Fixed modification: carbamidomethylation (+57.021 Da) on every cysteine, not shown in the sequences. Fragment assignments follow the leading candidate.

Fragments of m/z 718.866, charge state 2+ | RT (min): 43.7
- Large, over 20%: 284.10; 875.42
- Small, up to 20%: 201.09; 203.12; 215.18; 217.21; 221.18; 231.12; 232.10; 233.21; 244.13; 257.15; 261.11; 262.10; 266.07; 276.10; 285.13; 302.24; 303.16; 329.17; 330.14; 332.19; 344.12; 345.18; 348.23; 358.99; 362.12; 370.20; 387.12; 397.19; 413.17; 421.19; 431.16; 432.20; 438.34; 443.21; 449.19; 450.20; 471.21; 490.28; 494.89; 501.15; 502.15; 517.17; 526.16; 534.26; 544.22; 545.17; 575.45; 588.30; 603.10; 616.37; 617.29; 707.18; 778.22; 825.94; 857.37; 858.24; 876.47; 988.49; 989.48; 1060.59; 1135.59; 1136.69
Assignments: y2 +TR = 276.10 | y6 = 707.18 | y7 +A = 778.22 | y8 +P = 875.42 | y8²⁺ = 438.34 | y9 +L = 988.49 | y10 +F = 1135.59 | b3 +TSI = 302.24 | b4 +F = 449.19 | y3-H2O = 387.12 | y4-H2O = 501.15 | y8-H2O = 857.37 | b3-H2O = 284.10 | b4-H2O = 431.16 | b5-H2O = 544.22 | a4 = 421.19 | a5 = 534.26 | b4-H2O+i = 432.20 | b4+i = 450.20 | y8+i = 876.47 | y9+i = 989.48 | y10+i = 1136.69
Peptide call: TSIFLPAGMNETR
How sure: 0.99
PTMs: none
Theoretical neutral mass: 1435.7129 Da
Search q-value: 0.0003
Protein's organism: Bacillus subtilis
Precursor neutral mass: 1435.717 Da
Residues whose order the peaks leave open: T1-I3, G8-E11, T12-R13

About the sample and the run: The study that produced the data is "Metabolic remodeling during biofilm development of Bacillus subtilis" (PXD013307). organism=Bacillus subtilis subsp. subtilis NCIB 3610 = ATCC 6051 = DSM 10. The sample: strain: NCIB 3610; material: pellicle biofilm cells; time: 32 h. Protease: trypsin. Precursor fragmentation: HCD. Fragment tolerance: 0.5 m/z.